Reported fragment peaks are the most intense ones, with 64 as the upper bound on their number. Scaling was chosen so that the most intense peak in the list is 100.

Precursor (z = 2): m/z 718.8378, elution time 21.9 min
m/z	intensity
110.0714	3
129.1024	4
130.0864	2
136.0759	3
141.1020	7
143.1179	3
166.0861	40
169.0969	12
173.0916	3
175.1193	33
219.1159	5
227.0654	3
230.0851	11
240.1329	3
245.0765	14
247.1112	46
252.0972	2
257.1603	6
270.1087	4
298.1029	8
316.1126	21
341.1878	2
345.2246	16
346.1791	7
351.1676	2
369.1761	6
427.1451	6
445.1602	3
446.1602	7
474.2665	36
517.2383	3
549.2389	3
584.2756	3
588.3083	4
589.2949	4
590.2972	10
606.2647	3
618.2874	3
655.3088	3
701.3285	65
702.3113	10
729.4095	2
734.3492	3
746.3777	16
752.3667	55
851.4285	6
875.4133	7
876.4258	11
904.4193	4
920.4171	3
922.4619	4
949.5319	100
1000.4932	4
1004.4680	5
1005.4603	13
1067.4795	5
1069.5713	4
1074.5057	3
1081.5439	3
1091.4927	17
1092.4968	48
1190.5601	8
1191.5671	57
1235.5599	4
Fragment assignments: y1 at 175.1193, a2 at 219.1159, b2 at 247.1112, y3 at 345.2246, b3 at 346.1791, y4 at 474.2665, y5 at 588.3083, y7 at 746.3777, y8 at 875.4133, y9 at 1004.4680, y10 at 1091.4927, y11 at 1190.5601
Call: VM[Oxidation]VSEESANEVAR
Est. probability: 99%
PTMs: oxidation on M2 | Calculated mass: 1435.6613 Da | Mass error: -0.2 ppm | Matched intensity: 25% | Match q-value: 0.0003 | Source protein: DJ-1/PfpI domain-containing protein (SMACR_00892, A0A8S8ZPG9) | Protein positions: 261-273 | Cleavage: one end was not made by the enzyme

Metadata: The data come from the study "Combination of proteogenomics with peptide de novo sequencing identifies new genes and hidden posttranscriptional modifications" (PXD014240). This one is from Sordaria macrospora. Sample conditions: strain: R19027 (wild type); genotype: wild type; genome: PRJNA391581; material: mycelium; time: 7 days; medium: BMM liquid medium; method: trypsin digestion, pH 8. Digestion: trypsin.